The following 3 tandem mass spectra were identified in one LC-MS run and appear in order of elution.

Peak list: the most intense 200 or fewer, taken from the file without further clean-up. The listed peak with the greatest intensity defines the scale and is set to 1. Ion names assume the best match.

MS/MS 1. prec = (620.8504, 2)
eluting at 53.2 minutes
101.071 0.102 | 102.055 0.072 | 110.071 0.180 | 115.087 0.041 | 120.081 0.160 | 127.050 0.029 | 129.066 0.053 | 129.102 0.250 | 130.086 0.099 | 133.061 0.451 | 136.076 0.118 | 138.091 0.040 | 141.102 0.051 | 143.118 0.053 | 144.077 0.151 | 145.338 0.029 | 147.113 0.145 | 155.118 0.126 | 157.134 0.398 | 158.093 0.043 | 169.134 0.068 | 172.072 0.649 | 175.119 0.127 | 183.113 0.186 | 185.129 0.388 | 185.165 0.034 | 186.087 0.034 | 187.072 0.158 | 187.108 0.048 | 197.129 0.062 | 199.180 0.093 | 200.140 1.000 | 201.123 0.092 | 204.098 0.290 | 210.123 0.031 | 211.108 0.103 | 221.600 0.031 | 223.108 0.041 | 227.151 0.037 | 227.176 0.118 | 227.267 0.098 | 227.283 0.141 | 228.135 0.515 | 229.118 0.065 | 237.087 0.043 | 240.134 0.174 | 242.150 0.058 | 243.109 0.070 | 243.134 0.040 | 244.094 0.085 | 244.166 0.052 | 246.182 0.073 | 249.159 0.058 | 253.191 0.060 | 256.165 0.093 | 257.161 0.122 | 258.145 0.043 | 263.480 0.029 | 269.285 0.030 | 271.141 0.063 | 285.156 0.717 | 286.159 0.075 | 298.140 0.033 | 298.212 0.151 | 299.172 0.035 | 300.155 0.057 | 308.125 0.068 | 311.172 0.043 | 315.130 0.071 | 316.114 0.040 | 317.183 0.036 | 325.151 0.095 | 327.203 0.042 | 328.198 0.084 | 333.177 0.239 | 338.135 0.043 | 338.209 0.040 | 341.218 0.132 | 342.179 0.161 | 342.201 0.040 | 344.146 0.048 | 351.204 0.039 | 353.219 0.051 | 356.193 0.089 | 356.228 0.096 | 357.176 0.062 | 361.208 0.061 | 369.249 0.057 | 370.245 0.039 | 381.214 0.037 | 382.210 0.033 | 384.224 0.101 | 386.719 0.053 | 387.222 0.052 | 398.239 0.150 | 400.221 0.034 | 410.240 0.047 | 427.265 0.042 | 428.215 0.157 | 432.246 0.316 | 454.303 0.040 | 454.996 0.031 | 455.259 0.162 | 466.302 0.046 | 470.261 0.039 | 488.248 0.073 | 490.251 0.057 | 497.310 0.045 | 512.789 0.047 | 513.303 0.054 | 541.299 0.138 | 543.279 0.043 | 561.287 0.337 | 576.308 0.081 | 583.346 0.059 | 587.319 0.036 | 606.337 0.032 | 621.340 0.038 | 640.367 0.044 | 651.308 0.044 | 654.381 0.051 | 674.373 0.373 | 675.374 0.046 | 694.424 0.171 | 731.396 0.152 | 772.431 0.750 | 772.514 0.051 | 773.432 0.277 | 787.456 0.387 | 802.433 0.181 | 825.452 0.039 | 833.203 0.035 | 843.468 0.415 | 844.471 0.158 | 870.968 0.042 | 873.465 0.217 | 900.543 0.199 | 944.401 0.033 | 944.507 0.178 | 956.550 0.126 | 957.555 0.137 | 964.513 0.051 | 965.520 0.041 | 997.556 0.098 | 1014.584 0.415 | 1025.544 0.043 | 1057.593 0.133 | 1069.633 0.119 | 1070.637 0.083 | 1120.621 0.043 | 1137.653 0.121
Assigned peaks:
133.061 → y1 +N
204.098 → y2 +A
317.183 → y3 +I
488.248 → y6 +GGG
587.319 → y7 +V
185.129 → b2 +IA
300.155 → b3 +D
428.215 → b4 +Q
541.299 → b5 +L
654.381 → b6 +I
186.087 → y2-H2O
187.072 → y2-NH3
299.172 → y3-H2O
356.193 → y4-H2O
357.176 → y4-NH3
157.134 → a2
400.221 → a4
513.303 → a5
101.071 → imm(Q)
Ranked matches:
  IADQLIVGGGIAN, 0.90
Precursor neutral mass: 1239.686 Da; Peptide ends: one end was not made by the enzyme

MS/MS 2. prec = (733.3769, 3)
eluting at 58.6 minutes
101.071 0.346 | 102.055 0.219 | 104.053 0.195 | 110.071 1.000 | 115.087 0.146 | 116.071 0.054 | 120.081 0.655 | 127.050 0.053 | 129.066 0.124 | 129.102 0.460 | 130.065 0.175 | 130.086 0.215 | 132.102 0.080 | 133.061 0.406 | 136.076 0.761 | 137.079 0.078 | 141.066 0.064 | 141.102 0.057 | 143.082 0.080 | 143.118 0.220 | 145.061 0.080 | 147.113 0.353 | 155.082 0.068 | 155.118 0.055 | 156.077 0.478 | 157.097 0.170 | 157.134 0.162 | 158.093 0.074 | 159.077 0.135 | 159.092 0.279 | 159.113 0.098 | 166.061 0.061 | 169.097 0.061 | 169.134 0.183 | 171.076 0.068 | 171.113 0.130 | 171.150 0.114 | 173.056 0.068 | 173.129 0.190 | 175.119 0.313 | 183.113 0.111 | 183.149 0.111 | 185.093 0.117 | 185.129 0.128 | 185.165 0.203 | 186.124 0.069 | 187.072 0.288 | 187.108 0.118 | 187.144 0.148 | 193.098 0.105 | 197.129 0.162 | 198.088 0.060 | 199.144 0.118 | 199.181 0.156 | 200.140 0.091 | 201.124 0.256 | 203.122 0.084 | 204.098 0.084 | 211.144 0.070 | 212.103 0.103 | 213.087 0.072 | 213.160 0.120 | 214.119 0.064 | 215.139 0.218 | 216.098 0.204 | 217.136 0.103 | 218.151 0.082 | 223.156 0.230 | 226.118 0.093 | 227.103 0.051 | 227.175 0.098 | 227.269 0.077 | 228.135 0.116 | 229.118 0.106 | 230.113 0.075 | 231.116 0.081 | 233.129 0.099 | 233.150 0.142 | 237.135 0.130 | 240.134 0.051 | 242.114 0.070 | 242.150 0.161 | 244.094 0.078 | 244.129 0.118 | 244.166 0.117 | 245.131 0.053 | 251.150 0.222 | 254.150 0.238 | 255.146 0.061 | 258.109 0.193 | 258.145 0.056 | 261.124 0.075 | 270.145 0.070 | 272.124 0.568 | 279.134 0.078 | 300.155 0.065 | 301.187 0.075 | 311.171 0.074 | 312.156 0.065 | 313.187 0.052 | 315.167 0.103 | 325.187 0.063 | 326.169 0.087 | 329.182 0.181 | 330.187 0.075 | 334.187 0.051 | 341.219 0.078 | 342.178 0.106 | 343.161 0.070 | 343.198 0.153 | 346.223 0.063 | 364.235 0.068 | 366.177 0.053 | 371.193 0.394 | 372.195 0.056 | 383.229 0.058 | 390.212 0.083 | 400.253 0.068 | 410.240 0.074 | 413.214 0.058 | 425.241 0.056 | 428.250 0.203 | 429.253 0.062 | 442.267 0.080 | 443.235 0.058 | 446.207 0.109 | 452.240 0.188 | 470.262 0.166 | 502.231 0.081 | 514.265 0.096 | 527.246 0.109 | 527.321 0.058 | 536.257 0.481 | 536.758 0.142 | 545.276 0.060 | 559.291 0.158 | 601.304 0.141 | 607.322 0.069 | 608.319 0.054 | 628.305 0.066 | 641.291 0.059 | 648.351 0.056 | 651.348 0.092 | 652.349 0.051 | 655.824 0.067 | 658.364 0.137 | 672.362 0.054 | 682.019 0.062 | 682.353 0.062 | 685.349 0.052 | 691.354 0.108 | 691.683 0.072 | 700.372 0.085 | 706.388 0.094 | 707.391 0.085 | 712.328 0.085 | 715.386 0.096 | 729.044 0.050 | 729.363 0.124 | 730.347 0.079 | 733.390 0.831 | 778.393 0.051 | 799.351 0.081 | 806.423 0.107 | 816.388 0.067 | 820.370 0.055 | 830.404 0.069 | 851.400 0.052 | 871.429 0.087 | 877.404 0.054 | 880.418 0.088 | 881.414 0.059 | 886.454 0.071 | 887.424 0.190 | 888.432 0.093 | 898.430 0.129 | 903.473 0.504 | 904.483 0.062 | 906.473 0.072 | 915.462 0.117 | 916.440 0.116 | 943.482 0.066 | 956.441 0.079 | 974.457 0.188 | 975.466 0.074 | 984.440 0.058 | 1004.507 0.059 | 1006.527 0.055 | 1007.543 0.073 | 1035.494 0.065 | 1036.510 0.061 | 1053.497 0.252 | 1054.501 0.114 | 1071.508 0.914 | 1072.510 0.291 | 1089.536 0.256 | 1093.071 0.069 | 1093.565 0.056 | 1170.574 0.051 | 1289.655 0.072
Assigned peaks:
156.077 → y1 +H
255.146 → y2 +V
342.178 → y3 +S
413.214 → y4 +A
514.265 → y5 +T
628.305 → y6 +N
830.404 → y8 +TT
887.424 → y9 +G
974.457 → y10 +S
1071.508 → y11 +P
536.257 → y11^2+
1170.574 → y12 +V
173.056 → b2 +GD
272.124 → b3 +V
371.193 → b4 +V
470.262 → b5 +V
601.304 → b6 +M
700.372 → b7 +V
915.462 → b10 +SGA
237.135 → y2-H2O
712.328 → y7-NH3
956.441 → y10-H2O
1053.497 → y11-H2O
145.061 → a2
244.129 → a3
343.198 → a4
442.267 → a5
198.088 → int(SGA-H2O)
216.098 → int(SGA)
240.134 → int(ASV-H2O)
242.114 → int(PSG)
242.150 → int(GAL)
258.145 → int(ASV)
315.167 → int(VSGA)
329.182 → int(SGAL)
330.187 → int(VVM)
341.219 → int(GALV)
343.161 → int(PSGT)
429.253 → int(VVVM)
104.053 → imm(M)
110.071 → imm(H)
372.195 → b4 isotope
536.758 → y11^2+ isotope
888.432 → y9 isotope
975.466 → y10 isotope
1054.501 → y11-H2O isotope
1072.510 → y11 isotope
Ranked matches:
  GDVVVMVSGALVPSGTTNTASVH, 0.99
Precursor neutral mass: 2197.109 Da; Peptide ends: one end was not made by the enzyme

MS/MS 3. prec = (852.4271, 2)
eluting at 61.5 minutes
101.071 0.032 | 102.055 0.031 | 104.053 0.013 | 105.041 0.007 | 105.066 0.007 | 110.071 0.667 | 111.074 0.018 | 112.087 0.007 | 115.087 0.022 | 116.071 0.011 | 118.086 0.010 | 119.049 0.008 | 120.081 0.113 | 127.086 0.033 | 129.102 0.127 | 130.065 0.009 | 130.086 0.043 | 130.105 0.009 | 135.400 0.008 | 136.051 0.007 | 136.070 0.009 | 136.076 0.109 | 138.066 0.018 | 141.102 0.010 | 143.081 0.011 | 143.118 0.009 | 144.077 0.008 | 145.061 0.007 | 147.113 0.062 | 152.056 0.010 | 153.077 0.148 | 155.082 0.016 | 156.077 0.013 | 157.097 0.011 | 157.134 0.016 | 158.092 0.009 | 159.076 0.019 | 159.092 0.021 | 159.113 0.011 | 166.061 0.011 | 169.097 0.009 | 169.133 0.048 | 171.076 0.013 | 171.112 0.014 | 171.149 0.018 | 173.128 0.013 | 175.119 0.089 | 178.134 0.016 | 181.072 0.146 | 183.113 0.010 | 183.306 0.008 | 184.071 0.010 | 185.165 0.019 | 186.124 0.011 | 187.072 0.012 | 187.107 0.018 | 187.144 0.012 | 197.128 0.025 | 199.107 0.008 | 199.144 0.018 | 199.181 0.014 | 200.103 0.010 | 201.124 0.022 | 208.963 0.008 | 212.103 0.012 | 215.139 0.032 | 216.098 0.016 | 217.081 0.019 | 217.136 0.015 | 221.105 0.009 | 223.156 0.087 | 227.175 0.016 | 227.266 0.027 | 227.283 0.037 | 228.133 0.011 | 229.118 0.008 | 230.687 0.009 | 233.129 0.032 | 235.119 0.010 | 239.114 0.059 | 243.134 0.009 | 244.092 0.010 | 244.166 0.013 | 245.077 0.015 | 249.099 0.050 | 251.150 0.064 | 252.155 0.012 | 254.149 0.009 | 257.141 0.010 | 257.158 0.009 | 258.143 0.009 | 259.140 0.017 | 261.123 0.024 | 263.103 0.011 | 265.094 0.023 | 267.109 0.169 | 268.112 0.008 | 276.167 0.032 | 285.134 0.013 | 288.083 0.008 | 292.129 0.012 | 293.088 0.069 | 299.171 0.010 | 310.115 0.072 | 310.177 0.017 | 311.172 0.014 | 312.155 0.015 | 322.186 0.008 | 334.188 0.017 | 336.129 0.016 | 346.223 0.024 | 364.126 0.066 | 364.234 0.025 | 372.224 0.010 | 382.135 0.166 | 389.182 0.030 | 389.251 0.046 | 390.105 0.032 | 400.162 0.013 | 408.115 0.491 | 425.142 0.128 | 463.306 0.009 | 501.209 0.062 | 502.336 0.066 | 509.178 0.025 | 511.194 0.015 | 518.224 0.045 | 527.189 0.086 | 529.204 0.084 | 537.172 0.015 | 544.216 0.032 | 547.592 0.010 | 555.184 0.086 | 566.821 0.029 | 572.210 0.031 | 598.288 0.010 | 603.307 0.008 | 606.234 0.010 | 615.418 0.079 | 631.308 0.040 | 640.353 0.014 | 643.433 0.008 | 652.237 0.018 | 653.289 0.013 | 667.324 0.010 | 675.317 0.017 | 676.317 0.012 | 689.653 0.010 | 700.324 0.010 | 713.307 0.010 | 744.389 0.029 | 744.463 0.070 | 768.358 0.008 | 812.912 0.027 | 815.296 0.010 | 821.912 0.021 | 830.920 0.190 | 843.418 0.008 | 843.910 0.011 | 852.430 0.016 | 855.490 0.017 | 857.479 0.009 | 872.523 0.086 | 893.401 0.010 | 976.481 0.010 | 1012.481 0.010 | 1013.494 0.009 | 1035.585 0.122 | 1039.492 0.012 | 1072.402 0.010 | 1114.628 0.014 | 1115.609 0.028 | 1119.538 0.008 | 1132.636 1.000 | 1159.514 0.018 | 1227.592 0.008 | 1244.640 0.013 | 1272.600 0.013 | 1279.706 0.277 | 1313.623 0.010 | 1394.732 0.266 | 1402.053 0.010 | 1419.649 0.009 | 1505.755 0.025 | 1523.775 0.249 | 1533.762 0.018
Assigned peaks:
175.119 → y1 +R
276.167 → y2 +T
389.251 → y3 +L
502.336 → y4 +L
615.418 → y5 +I
744.463 → y6 +E
872.523 → y7 +Q
1035.585 → y8 +Y
1132.636 → y9 +P
566.821 → y9^2+
1279.706 → y10 +F
640.353 → y10^2+
1394.732 → y11 +D
1523.775 → y12 +E
181.072 → b1 +(carb)-H
310.115 → b2 +E
425.142 → b3 +D
572.210 → b4 +F
158.092 → y1-NH3
259.140 → y2-NH3
372.224 → y3-NH3
855.490 → y7-NH3
1114.628 → y9-H2O
1115.609 → y9-NH3
1505.755 → y12-H2O
1072.402 → b8-NH3
153.077 → a1
544.216 → a4
843.418 → parent-H2O^2+
843.910 → parent-NH3^2+
187.144 → int(LT-CO)
197.128 → int(LT-H2O)
199.181 → int(IL-CO)
215.139 → int(LT)
217.081 → int(ED-CO)
227.175 → int(IL)
233.129 → int(PY-CO)
243.134 → int(EI)
245.077 → int(ED)
261.123 → int(PY)
263.103 → int(DF)
292.129 → int(YQ)
389.182 → int(PYQ)
518.224 → int(PYQE)
631.308 → int(PYQEI)
744.389 → int(PYQEIL)
101.071 → imm(Q)
102.055 → imm(E)
110.071 → imm(H)
112.087 → imm(R-NH3)
120.081 → imm(F)
136.076 → imm(Y)
111.074 → imm(H) isotope
Ranked matches:
  (carb)-HEDFPYQEILLTR, 0.90
Precursor neutral mass: 1702.840 Da

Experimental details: Protease for the digest: trypsin. Precursor fragmentation: HCD.